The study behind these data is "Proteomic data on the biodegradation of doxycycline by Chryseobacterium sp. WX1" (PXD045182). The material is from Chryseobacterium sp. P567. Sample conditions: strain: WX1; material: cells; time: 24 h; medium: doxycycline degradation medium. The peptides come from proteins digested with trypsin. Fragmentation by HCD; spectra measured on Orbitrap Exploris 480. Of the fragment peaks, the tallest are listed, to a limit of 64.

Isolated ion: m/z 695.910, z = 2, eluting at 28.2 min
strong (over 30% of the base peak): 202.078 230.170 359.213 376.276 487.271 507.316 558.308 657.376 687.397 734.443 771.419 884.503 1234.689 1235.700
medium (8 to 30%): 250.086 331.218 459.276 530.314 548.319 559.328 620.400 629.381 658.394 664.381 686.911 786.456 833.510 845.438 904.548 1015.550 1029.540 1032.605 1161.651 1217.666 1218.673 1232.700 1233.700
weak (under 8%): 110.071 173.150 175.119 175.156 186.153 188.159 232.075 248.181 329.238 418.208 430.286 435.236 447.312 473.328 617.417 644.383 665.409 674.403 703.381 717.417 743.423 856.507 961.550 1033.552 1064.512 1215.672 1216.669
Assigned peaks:
* 376.276 = y(1)
* 507.316 = y(2)
* 620.400 = y(3)
* 734.443 = y(4)
* 833.510 = y(5)
* 904.548 = y(6)
* 1032.605 = y(7)
* 359.213 = b(1)
* 487.271 = b(2)
* 558.308 = b(3)
* 657.376 = b(4)
* 771.419 = b(5)
* 884.503 = b(6)
* 1015.550 = b(7)
* 717.417 = y(4)-17
* 331.218 = a(1)
* 459.276 = a(2)
* 530.314 = a(3)
* 629.381 = a(4)
* 743.423 = a(5)
* 856.507 = a(6)
* 686.911 = parent-18^2+
* 687.397 = parent-17^2+
* 230.170 = cleaved tag
Rank 1: [TMT6plex]-EQAVNLMK[TMT6plex] [99%]
Modifications: a TMT 6/10/11-plex tag on the N-terminus and a TMT 6/10/11-plex tag on K8; Molecular formula: C55[13C]8H109N13[15N]2O17S; Calculated mass: 1389.8056 Da; Intensity explained: 58%; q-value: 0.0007; Protein: Iminophenyl-pyruvate dimer synthase domain-containing protein (EU348_01030, A0A411DHI5); Protein positions: 459-466; Residues the ladder does not order: none